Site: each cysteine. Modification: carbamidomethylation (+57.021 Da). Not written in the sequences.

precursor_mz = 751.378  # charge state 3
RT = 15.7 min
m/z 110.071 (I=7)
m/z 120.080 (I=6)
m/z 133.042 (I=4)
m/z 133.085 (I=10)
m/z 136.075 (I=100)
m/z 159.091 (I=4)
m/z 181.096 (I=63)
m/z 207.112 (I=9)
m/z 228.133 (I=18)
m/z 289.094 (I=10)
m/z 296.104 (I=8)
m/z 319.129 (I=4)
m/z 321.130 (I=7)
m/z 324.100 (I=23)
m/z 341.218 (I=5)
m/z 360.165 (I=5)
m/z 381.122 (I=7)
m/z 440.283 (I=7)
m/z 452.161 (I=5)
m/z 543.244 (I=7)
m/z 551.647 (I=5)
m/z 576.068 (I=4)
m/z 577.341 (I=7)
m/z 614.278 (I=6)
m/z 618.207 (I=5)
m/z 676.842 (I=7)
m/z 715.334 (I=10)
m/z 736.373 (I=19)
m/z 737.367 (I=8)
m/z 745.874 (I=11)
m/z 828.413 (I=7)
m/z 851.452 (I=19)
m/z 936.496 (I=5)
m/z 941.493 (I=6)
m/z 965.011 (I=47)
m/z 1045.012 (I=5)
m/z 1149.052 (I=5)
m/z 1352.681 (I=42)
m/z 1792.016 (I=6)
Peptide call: YCGAVLVHPQWLLTAAHCR
Confidence: 0.99
PTMs: only the fixed ones
Monoisotopic mass: 2251.1143 Da
Matched intensity: 69%
Cleavages seen: 10 of 18
Organism: Homo sapiens
Peak identities:
* 543.244 = y4
* 614.278 = y5
* 715.334 = y6
* 828.413 = y7
* 941.493 = y8
* 1352.681 = y11
* 676.842 = y11 2+
* 851.452 = y14 2+
* 936.496 = y16 2+
* 965.011 = y17 2+
* 324.100 = b2
* 381.122 = b3
* 452.161 = b4
* 736.373 = y12-H2O 2+
* 296.104 = a2
* 228.133 = int GAV
* 289.094 = int CGA
* 341.218 = int GAVL
* 110.071 = imm(H)
* 133.042 = imm(C(cam))
* 136.075 = imm(Y)
* 159.091 = imm(W)

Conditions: Origin (species): Homo sapiens. How were the ions fragmented? By HCD.